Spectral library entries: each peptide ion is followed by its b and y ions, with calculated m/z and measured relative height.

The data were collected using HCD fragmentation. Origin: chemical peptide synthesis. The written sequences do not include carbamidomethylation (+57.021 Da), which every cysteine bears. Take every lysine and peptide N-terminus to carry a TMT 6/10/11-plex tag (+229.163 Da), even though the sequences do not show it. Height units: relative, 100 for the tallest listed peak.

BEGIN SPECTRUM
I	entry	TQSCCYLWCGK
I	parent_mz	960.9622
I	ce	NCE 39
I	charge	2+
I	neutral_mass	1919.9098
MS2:
331.22(65%) "b1+"
376.28(63%) "y1+"
433.30(85%) "y2+"
459.28(54%) "b2+"
546.31(35%) "b3+"
593.33(100%) "y3+"
688.31(5%) "y8++"
706.34(29%) "b4+"
779.41(91%) "y4+"
866.37(64%) "b5+"
892.49(32%) "y5+"
1029.43(75%) "b6+"
1055.55(13%) "y6+"
1142.52(57%) "b7+"
1215.59(7%) "y7+"
1328.60(9%) "b8+"
1462.65(6%) "y9+"
END SPECTRUM

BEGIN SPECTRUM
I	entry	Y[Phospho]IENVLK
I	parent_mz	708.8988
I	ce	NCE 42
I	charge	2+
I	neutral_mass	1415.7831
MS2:
376.28(100%) "y1+"
473.20(95%) "b1+"
489.36(64%) "y2+"
586.28(28%) "b2+"
588.43(21%) "y3+"
702.47(22%) "y4+"
715.33(36%) "b3+"
829.37(75%) "b4+"
831.51(18%) "y5+"
928.44(35%) "b5+"
944.60(12%) "y6+"
1041.52(14%) "b6+"
END SPECTRUM

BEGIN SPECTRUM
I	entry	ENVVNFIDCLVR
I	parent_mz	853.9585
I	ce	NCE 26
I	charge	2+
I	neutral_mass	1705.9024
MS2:
175.12(27%) "y1+"
359.21(21%) "b1+"
473.26(12%) "b2+"
547.30(100%) "y4+"
572.32(24%) "b3+"
662.33(4%) "y5+"
671.39(26%) "b4+"
775.41(4%) "y6+"
785.44(14%) "b5+"
922.48(10%) "y7+"
932.50(14%) "b6+"
1036.52(16%) "y8+"
1045.59(14%) "b7+"
1135.59(26%) "y9+"
1160.61(77%) "b8+"
1234.66(8%) "y10+"
1320.65(4%) "b9+"
1348.70(17%) "y11+"
1433.73(6%) "b10+"
1532.80(16%) "b11+"
END SPECTRUM

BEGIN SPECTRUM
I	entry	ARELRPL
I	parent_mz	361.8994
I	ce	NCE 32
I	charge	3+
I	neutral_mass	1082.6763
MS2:
132.10(2%) "y1+"
229.15(100%) "y2+"
293.68(28%) "b3++"
301.21(23%) "b1+"
350.22(30%) "b4++"
385.26(40%) "y3+"
428.27(14%) "b5++"
498.34(37%) "y4+"
627.38(28%) "y5+"
END SPECTRUM

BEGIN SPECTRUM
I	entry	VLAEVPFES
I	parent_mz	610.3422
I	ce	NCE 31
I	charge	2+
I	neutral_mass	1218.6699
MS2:
106.05(1%) "y1+"
235.09(4%) "y2+"
329.24(4%) "b1+"
382.16(3%) "y3+"
442.32(4%) "b2+"
479.21(27%) "y4+"
513.36(5%) "b3+"
578.28(1%) "y5+"
642.40(59%) "b4+"
741.47(100%) "b5+"
838.52(2%) "b6+"
985.59(9%) "b7+"
END SPECTRUM